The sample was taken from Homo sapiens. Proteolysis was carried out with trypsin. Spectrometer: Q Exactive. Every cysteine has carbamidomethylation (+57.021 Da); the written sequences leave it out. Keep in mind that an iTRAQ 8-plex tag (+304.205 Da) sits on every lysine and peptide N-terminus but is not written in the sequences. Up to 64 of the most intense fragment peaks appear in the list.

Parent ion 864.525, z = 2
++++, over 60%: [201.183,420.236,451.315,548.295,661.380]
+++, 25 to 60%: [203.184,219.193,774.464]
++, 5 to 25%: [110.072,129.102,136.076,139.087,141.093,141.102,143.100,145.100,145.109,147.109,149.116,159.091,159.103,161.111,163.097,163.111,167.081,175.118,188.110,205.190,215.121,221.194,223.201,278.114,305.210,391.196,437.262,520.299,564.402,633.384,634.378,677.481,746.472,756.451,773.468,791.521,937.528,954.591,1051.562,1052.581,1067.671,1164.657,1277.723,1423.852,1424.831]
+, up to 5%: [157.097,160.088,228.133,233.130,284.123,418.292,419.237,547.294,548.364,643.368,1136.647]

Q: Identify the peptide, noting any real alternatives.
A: {"DQLIYNLLK": "secure"}

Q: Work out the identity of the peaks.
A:
  136.076 imm Y
  228.133 int(NL)
  278.114 int(YN)
  305.210 cleaved tag
  391.196 int(IYN)
  420.236 b1
  451.315 y1
  520.299 a2
  548.295 b2
  564.402 y2
  633.384 a3
  643.368 b3-H2O
  661.380 b3
  677.481 y3
  746.472 a4
  756.451 b4-H2O
  774.464 b4
  791.521 y4
  937.528 b5
  954.591 y5
  1051.562 b6
  1067.671 y6
  1164.657 b7
  1277.723 b8

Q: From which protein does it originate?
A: L-lactate dehydrogenase A chain (LDHA, P00338), residues 6 to 14.

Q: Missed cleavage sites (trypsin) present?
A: Missed sites: 0.